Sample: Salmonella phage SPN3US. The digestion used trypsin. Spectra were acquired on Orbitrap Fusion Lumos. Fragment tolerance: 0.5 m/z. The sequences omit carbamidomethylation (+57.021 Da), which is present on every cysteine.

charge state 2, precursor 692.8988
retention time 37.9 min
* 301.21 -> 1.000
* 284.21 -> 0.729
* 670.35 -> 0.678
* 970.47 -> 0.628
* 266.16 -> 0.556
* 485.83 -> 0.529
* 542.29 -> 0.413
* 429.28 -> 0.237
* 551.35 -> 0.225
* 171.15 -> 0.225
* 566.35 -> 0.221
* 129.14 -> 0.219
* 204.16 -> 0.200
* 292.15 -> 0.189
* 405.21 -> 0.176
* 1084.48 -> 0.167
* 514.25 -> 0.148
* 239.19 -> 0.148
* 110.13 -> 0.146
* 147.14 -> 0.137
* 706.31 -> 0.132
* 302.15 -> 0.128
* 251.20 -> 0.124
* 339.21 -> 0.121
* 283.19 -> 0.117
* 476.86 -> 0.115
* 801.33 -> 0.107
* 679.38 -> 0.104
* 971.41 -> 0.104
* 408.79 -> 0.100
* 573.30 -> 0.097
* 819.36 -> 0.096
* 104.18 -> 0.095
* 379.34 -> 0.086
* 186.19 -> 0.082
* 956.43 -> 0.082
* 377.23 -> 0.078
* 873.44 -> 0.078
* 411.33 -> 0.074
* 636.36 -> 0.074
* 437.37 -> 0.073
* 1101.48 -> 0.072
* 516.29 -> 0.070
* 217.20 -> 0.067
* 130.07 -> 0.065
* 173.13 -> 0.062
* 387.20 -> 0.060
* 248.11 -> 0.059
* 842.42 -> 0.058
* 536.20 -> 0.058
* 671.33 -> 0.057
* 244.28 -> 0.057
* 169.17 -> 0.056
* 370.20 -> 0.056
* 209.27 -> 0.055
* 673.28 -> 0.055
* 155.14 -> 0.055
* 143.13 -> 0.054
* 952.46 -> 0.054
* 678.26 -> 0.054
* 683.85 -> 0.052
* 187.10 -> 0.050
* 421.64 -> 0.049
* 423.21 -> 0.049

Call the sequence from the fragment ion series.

Neutral precursor mass: 1383.783 Da, from m/z 692.8988 at charge 2+.

y ions, from the C-terminus, starting at water plus a proton (19.018):
y1 147.14: +128.12 = K/Q
y2 204.16: +57.02 = G
y3 301.21: +97.05 = P
y4 429.28: +128.07 = K/Q
y5 566.35: +137.07 = H
y6 679.38: +113.03 = L/I
y8 873.44: +194.06 = a mass that would fit G + H, or P + P
y9 970.47: +97.03 = P
y10 1101.48: +131.01 = M
Remaining mass between the last y ion and MH+: 283.31 = a mass that would fit P + W

The b ladder begins at 1.007 (a proton) and is read from the N-terminus:
b2 171.15: +170.14 = a mass that would fit A + V, or G + L/I
b3 284.21: +113.06 = L/I
b? 706.31: +422.10 = an unread stretch
b? 819.36: +113.05 = L/I
b? 956.43: +137.07 = H

Partial sequence: <170.14>LMP<194.06>LH(K/Q)PG(K/Q). L is written for L/I.

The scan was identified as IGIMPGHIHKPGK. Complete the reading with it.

170.14: IG, 170.106 by calculation
194.06: GH, 194.080 by calculation
Peptide mass: 1383.781 Da (calculated).

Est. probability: 0.99
Fragment annotation: y3 = 301.21 | b3 = 284.21 | y9 = 970.47 | b3-H2O = 266.16 | y9++ = 485.83 | y4 = 429.28 | b6-H2O or y10++ = 551.35 | b2 = 171.15 | y5 = 566.35 | y1-H2O = 129.14 | y2 = 204.16 | b10 or y10-NH3 = 1084.48 | immonium H = 110.13 | y1 = 147.14 | b7 = 706.31 | y3-H2O = 283.19 | y6 = 679.38 | y9 iso1 = 971.41 | y7++ = 408.79 | b8 = 819.36 | immonium M = 104.18 | y2-H2O = 186.19 | b9 = 956.43 | y8 = 873.44 | y4-H2O = 411.33 | y12++ = 636.36 | y8++ = 437.37 | y10 = 1101.48 | a4 = 387.20 | a2 = 143.13 | y9-H2O = 952.46